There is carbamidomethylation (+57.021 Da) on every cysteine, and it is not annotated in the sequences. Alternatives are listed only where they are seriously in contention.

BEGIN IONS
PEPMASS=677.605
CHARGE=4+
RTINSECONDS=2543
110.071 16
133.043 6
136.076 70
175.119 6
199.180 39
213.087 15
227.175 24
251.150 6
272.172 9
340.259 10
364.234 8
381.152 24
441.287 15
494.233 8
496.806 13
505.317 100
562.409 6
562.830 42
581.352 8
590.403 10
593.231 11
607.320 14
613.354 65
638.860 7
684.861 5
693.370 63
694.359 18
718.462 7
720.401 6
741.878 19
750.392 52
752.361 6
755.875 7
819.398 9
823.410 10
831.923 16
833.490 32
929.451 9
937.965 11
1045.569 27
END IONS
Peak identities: 175.12 (y1), 272.17 (y2), 441.29 (y8++), 505.32 (y9++), 562.83 (y10++), 613.35 (y11++), 693.37 (y12++), 750.39 (y13++), 831.92 (y14++), 937.97 (y16++), 752.36 (y20+++), 227.18 (b2), 340.26 (b3), 590.40 (b5), 718.46 (b7), 833.49 (b8), 1045.57 (b10), 581.35 (y5-NH3), 496.81 (y9-NH3++), 684.86 (y12-NH3++), 741.88 (y13-NH3++), 823.41 (y14-NH3++), 929.45 (y16-NH3++), 199.18 (a2), 562.41 (a5), 213.09 (internal DP), 251.15 (internal LH), 364.23 (internal LLH), 381.15 (internal HGAD), 110.07 (immonium H), 133.04 (immonium C(cam)), 136.08 (immonium Y)
Possible identities:
- LLLLHGADPDYNCTDQGLLARVPR (confidence 99%)
Formula: C118H191N35O36S
Theoretical neutral mass: 2706.3912 Da
Explained intensity: 90%
Cleavages seen: 15 of 23
Order not fixed by the main ion series: G6-A7, P9-D10, G17-V22

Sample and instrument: Sample conditions: run type: standard. Note that fragmentation was by HCD. These are synthetic peptides, not a digest.